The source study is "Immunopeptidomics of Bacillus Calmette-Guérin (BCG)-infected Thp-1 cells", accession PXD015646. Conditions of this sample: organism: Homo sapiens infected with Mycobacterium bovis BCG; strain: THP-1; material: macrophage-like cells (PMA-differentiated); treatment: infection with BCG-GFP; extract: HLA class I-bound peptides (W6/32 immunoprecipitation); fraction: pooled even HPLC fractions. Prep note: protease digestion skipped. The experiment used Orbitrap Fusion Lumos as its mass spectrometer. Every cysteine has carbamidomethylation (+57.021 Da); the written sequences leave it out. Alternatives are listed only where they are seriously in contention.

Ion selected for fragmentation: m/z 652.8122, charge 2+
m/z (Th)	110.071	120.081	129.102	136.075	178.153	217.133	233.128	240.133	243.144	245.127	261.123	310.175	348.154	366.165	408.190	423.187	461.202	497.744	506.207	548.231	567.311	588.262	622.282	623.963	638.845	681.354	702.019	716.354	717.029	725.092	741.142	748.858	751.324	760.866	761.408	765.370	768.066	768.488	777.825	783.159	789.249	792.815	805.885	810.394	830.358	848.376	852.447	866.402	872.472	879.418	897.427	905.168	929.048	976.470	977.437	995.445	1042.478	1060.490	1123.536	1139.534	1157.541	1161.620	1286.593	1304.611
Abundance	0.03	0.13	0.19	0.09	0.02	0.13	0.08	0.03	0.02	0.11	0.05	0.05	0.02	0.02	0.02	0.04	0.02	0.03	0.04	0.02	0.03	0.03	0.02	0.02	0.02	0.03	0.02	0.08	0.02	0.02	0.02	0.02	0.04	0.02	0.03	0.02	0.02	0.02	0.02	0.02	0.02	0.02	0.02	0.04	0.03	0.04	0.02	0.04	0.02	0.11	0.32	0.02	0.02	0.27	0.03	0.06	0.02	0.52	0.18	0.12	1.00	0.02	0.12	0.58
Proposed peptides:
1. FPYSENKEKY (99%)
Mods: none | Chemical formula: C61H85N13O19 | Intensity explained: 72% | Bond coverage: 9 of 9 | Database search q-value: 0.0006 | Neutral mass: 1303.610 Da
Interpreted peaks:
y2+	310.175
y4+	567.311
y5+	681.354
y6+	810.394
y7+	897.427
y8+	1060.490
y9+	1157.541
b2+	245.127
b3+	408.190
b7+	866.402
b8+	995.445
b9+	1123.536
y7-H2O+	879.418
y8-H2O+	1042.478
y9-H2O+	1139.534
b8-H2O+	977.437
a2+	217.133
prec+	1304.611
int(PY-CO)	233.128
int(NK)	243.144
int(PY)	261.123
int(PYS)	348.154
immonium F	120.081
immonium Y	136.075